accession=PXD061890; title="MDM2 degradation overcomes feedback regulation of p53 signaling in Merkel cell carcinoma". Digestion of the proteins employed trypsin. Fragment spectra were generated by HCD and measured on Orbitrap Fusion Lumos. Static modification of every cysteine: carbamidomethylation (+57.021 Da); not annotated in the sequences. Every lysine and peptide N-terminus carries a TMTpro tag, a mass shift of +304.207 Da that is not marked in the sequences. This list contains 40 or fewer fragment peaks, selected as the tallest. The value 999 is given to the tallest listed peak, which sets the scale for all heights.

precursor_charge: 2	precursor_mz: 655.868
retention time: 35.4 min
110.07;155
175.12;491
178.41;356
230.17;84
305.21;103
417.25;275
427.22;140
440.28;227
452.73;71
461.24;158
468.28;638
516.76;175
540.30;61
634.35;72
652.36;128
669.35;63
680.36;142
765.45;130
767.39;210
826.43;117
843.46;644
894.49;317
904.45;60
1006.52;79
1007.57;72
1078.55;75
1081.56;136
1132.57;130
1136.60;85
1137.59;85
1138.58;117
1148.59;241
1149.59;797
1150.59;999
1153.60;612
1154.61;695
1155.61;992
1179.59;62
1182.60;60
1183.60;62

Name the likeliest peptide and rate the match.
YPSLELER
Confidence: 0.99

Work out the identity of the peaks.
175.12 -> y1; 305.21 -> tag ion; 417.25 -> y3; 427.22 -> int. PSLE; 440.28 -> a1; 468.28 -> b1; 540.30 -> int. PSLEL; 634.35 -> b3-H2O; 652.36 -> b3; 669.35 -> int. PSLELE; 765.45 -> b4; 826.43 -> y7-NH3; 843.46 -> y7; 894.49 -> b5; 1007.57 -> b6

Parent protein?
Heterochromatin protein 1-binding protein 3 (HP1BP3, Q5SSJ5), residues 191 to 198.